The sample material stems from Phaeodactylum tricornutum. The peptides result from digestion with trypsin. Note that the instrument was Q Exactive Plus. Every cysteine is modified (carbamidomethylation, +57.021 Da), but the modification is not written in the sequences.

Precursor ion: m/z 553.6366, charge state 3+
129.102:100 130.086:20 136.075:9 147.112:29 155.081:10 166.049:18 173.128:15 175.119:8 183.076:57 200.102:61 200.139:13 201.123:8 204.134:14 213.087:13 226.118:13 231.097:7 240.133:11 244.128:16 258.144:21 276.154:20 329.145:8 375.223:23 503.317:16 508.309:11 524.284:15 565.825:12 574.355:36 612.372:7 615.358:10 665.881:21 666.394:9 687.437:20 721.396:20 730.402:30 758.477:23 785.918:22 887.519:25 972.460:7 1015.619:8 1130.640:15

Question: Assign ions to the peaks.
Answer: y1 +K (147.112); y2 +E (276.154); y3 +V (375.223); y4 +K (503.317); y5 +A (574.355); y6 +I (687.437); y7 +A (758.477); y8 +E (887.519); y9 +K (1015.619); y9++ (508.309); y10 +D (1130.640); y10++ (565.825); y11++ +V (615.358); y12++ +T (665.881); y13++ +E (730.402); b2 +AQ (200.102); b3 +E (329.145); b9 (972.460); y1-H2O (129.102); y1-NH3 (130.086); y2-H2O (258.144); y13-H2O++ (721.396); y14-NH3++ (785.918); b2-NH3 (183.076); int TV-CO (173.128); int AK (200.139); int TV (201.123); int ET-H2O (213.087); int ET (231.097); int DK (244.128)

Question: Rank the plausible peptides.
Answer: AQETVDKEAIAKVEK [99%]

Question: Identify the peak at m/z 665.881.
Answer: Ion y12++ is the peak at m/z 665.881: the last 12 residues (TVDKEAIAKVEK), charge 2+.

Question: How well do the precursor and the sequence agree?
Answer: Theory gives m/z 553.6368; the error is then -0.4 ppm.

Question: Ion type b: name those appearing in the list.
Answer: b2, b3 and b9.